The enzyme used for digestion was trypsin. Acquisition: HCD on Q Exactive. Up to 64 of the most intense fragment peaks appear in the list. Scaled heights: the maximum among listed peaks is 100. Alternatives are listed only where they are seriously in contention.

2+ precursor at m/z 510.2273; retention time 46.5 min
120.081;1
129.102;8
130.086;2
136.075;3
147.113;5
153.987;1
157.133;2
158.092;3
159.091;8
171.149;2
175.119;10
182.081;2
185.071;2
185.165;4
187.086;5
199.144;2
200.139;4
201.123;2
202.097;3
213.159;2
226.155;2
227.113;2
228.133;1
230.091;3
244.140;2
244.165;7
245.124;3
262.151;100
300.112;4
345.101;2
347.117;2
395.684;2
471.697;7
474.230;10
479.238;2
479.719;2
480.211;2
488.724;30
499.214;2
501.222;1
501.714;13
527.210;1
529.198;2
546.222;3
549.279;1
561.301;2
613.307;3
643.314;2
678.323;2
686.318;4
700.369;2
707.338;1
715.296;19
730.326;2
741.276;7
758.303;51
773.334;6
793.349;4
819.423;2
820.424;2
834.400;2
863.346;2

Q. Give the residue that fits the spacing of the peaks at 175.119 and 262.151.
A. The residue matching the gap of 87.032 is serine (S), residue mass 87.032.

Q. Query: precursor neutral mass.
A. By the relation M = (m/z − 1.00728) × 2, M is 1018.440 Da.

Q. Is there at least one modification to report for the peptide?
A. Yes, carbamylation on the N-terminus and carbamidomethylation on C2.

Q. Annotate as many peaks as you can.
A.
y2: 262.15
b5: 758.30
precursor-17^2+: 501.71
y1: 175.12
y4: 474.23
Imm-W: 159.09
b5-17: 741.28
y6-17: 773.33
a1: 202.10
b3: 546.22
y1-17: 158.09
y2-17: 245.12
b1: 230.09
y5-17: 613.31
y2-18: 244.14
b3-17: 529.20
y6^2+: 395.68
precursor-18^2+: 501.22

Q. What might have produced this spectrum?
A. [Carbamyl]-WC[Carbamidomethyl]RPDSR, 90%

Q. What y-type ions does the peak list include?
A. y1, y2, y4 and y6.

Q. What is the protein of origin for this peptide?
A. Keratin-associated protein 1-5 (KRTAP1-5, Q9BYS1), residues 118 to 124.

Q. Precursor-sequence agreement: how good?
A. The m/z calculates to 510.2274, so the error is -0.2 ppm.